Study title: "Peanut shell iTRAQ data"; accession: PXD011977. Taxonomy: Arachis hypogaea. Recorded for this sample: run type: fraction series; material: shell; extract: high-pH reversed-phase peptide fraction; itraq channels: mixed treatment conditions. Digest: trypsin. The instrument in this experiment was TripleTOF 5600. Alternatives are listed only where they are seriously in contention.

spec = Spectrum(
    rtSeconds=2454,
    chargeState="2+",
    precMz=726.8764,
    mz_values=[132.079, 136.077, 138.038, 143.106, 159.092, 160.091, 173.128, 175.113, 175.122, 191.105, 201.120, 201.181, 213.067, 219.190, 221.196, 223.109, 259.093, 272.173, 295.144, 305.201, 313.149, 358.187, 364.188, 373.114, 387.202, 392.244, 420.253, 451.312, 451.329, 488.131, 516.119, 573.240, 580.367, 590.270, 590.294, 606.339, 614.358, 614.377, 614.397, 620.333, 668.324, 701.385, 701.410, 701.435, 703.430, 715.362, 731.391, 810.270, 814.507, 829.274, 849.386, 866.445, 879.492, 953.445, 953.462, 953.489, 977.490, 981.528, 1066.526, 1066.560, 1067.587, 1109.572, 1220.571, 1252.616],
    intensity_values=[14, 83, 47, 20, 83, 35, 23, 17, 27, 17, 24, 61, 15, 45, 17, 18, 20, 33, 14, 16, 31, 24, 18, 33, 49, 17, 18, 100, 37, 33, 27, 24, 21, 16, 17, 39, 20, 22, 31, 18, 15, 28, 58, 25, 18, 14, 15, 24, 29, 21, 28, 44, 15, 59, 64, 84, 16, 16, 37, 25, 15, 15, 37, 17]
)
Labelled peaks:
136.08 → imm(Y)
159.09 → imm(W)
173.13 → a2
175.12 → y1
201.12 → b2
364.19 → internal ISY
387.20 → b3
590.29 → y5
866.45 → y7
953.46 → y8
1066.56 → y9
1252.62 → y10
Peptide matches:
  SIWISYLTQADR (99%)
Modifications: none
Monoisotopic mass: 1451.7409 Da
Error: -1.8 ppm
Bonds covered: 6 of 11
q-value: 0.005
Protein match: Catalase (Ahy_A08g037744, A0A445BRP0)
Position in protein: 464-475
Taxon: Arachis hypogaea